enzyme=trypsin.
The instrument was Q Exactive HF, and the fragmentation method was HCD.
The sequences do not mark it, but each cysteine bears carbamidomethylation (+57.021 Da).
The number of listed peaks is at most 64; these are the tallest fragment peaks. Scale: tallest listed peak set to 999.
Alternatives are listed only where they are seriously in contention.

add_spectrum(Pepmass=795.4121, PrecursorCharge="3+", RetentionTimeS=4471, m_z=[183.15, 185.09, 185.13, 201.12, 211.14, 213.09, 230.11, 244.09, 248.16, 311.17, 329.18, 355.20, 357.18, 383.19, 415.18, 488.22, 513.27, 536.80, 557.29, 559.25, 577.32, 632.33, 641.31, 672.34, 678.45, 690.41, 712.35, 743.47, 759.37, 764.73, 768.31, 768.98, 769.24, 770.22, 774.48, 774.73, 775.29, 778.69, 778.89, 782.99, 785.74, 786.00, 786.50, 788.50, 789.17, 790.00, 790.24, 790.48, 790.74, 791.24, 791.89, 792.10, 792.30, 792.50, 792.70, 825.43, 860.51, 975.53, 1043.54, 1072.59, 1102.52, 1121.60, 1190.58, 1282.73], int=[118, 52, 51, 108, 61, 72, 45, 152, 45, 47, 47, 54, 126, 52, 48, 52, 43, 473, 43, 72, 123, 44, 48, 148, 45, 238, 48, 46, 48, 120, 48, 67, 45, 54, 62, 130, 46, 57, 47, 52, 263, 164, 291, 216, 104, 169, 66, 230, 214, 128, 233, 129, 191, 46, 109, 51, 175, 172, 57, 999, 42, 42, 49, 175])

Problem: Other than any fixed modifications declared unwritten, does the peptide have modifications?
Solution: None to report.

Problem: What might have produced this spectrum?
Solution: GDAIMALSLDDPLPDGLLSEITK, probability 99%

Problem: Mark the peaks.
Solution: int. PL-CO 183.15 | int. DP-CO 185.09 | int. AI 185.13 | int. LS 201.12 | int. PL 211.14 | int. DP 213.09 | b3+ 244.09 | y2+ 248.16 | a4+ 329.18 | b4+ 357.18 | int. LPDG 383.19 | b5+ 488.22 | y10++ 536.80 | b6+ 559.25 | y5+ 577.32 | b7+ 672.34 | y6+ 690.41 | b8+ 759.37 | y8+ 860.51 | y9+ 975.53 | y10+ 1072.59 | b11+ 1102.52 | y12+ 1282.73

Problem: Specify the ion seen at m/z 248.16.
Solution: You are looking at y2+ at m/z 248.16, which corresponds to the last 2 residues (TK), charge 1+.